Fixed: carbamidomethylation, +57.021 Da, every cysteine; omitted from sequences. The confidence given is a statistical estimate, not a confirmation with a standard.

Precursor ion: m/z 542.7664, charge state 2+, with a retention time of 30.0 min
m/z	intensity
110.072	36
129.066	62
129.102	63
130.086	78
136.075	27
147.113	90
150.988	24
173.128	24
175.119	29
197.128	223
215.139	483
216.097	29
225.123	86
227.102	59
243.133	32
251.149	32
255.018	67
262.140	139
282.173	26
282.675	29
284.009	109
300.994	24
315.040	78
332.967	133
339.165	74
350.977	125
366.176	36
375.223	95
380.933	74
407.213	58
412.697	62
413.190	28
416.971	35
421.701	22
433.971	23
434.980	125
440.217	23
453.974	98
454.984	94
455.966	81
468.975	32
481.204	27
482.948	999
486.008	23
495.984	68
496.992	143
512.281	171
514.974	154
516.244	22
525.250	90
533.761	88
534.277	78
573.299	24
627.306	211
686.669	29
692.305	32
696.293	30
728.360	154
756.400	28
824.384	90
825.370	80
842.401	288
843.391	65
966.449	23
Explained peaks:
y_1: 147.113
y_2: 262.140
y_3: 375.223
y_4: 512.281
y_5: 627.306
y_6: 728.360
y_7: 842.401
y_7(2+): 421.701
b_2: 243.133
y_1-H2O: 129.102
y_1-NH3: 130.086
y_7-H2O: 824.384
y_7-NH3: 825.370
y_7-H2O(2+): 412.697
y_7-NH3(2+): 413.190
b_2-H2O: 225.123
b_3-H2O: 339.165
b_4-H2O: 440.217
b_6-H2O: 692.305
a_2: 215.139
precursor-H2O(2+): 533.761
int N(+0.98)HL: 366.176
int N(+0.98)HLD: 481.204
immonium H: 110.072
Possible identities:
1. EINTN(+0.98)HLDK [confident, 99%]
Modified residues: deamidation on N5 | Formula: C45H73N13O18 | Calculated mass: 1083.5197 Da | Matched intensity: 42% | Protein: Isopentenyl-diphosphate Delta-isomerase 1 (IDI1, Q13907) | Neutral mass: 1083.518 Da | Residues the ladder does not order: E1-I2

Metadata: Organism(s): Homo sapiens. How were the ions fragmented? By HCD.